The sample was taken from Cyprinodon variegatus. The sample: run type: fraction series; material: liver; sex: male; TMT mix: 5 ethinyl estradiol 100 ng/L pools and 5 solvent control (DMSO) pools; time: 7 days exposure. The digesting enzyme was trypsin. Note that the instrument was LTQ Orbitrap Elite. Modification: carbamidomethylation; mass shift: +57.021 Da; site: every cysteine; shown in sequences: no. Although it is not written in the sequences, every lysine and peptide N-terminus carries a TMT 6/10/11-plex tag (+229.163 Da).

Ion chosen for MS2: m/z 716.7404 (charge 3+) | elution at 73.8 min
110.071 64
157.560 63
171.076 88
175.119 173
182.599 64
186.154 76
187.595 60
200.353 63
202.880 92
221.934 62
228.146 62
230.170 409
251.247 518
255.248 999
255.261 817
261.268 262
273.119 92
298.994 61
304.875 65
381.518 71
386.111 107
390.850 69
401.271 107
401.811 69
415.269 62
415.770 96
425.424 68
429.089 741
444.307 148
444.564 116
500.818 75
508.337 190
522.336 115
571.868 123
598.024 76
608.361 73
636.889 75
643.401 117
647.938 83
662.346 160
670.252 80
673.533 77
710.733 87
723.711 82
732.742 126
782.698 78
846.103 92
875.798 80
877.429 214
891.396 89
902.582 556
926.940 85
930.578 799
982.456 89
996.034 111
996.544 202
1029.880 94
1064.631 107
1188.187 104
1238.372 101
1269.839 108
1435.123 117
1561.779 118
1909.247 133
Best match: KAGGGTIVENTTTGIDR - confident
Theoretical neutral mass: 2147.1952 Da
Mass error: +1.9 ppm
Bond coverage: 8 of 16
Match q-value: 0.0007
Neutral mass: 2147.199 Da
Marked peaks:
ion	m/z
y1+	175.119
cleaved tag	230.170
y2-NH3+	273.119
b5++	415.269
b7++	522.336
b8++	571.868
y6+	662.346
prec-H2O+++	710.733
y8+	877.429
a6+	902.582
b6+	930.578
y16+	1561.779